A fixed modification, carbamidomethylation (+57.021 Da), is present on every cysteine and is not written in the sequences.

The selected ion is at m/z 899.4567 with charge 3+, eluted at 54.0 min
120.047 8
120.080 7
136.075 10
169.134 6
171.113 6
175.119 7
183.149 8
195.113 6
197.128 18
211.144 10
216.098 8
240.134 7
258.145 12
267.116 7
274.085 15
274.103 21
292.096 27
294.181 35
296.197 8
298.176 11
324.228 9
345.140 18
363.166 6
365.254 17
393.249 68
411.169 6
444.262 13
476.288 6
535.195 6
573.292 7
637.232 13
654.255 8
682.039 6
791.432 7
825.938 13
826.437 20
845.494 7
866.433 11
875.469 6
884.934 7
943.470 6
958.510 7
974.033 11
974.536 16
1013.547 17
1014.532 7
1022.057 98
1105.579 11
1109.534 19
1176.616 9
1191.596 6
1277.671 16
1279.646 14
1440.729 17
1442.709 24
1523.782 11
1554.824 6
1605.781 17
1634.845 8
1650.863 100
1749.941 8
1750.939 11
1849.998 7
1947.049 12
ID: GSM[+15.9949]FNTPPVVPIYTAM[+15.9949]ENLRWIK
Confidence: 75%
Other candidates: GSM[+15.9949]FNTPPVVPIYTAMENLRW[+15.9949]IK 15%
Same sequence; the site is what is uncertain.
Source protein: Phosphoserine aminotransferase (serC, A0A2D3L5L3)
Observed mass: 2695.348 Da
Fragment matches, taking the likeliest candidate: y13 = 1650.863; y17^2 = 1022.057; int PPVV = 393.249; int PPV = 294.181; b3 = 292.096; y13^2 isotope = 826.437; int PV = 197.128; y11 = 1440.729; y17-NH3^2 = 1013.547; y10 = 1277.671; b3-H2O = 274.085; y13^2 = 825.938; b6-NH3 = 637.232; y8 = 1105.579; y14 isotope = 1750.939; int PI = 211.144; Y immonium = 136.075; y9 = 1176.616; int PI-CO = 183.149; int NT = 216.098; b6 = 654.255; int PVV = 296.197; y14 = 1749.941; F immonium = 120.080; b5-H2O = 535.195; y14^2 = 875.469; int FNT = 363.166; int PV-CO = 169.134; int PP = 195.113

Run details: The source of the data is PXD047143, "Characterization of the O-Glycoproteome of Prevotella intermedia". The material is from Prevotella intermedia ATCC 25611 = DSM 20706. Experimental condition: strain: ATCC 25611. The digestion used trypsin. Spectra were acquired on Orbitrap Fusion Lumos.